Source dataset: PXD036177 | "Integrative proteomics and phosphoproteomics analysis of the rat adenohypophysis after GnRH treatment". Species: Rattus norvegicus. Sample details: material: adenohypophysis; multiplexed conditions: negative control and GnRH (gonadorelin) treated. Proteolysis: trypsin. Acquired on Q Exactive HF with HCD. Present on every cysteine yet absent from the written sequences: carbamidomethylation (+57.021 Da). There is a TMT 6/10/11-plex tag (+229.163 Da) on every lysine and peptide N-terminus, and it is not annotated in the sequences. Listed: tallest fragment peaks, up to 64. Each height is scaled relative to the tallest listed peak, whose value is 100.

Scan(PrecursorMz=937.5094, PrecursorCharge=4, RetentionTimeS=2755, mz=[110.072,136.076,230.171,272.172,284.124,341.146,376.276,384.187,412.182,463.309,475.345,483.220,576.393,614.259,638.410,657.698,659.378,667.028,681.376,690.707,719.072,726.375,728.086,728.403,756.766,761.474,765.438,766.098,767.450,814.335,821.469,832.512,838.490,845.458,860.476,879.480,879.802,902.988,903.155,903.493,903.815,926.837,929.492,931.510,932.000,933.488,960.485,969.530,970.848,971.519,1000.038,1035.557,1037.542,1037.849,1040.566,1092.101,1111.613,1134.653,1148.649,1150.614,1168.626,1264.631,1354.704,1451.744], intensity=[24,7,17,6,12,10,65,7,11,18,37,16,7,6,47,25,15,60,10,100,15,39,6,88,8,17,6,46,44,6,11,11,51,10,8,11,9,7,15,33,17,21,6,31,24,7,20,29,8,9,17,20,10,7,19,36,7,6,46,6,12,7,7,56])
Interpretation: TLASQDDKPLNYGHALLPGEGAAMAEYVK
Est. probability: 0.99
Elemental formula: C159[13C]12H271N38[15N]3O50S
Monoisotopic mass: 3745.9958 Da
Precursor error: +3.4 ppm
Bond coverage: 18 of 28
Protein: NF-kappa-B-activating protein (Nkap, Q4V7C9)
Protein positions: 298-326
Neutral mass: 3746.008 Da
Annotated peaks: 376.276 is y1, 475.345 is y2, 638.410 is y3, 767.450 is y4, 838.490 is y5, 969.530 is y6, 1040.566 is y7, 1111.613 is y8, 1168.626 is y9, 1451.744 is y12, 726.375 is y12++, 845.458 is b6, 960.485 is b7, 659.378 is b8++, 821.469 is b11++, 931.510 is b13++, 1000.038 is b14++, 667.028 is b14+++, 1035.557 is b15++, 690.707 is b15+++, 1092.101 is b16++, 728.403 is b16+++, 1148.649 is b17++, 766.098 is b17+++, 860.476 is b20+++, 879.480 is b21+++, 903.155 is b22+++, 926.837 is b23+++, 1150.614 is y9-H2O, 284.124 is int(PGE), 341.146 is int(PGEG), 412.182 is int(PGEGA), 483.220 is int(PGEGAA), 110.072 is imm H, 136.076 is imm Y, 230.171 is cleaved tag, 903.493 is b22+++ isotope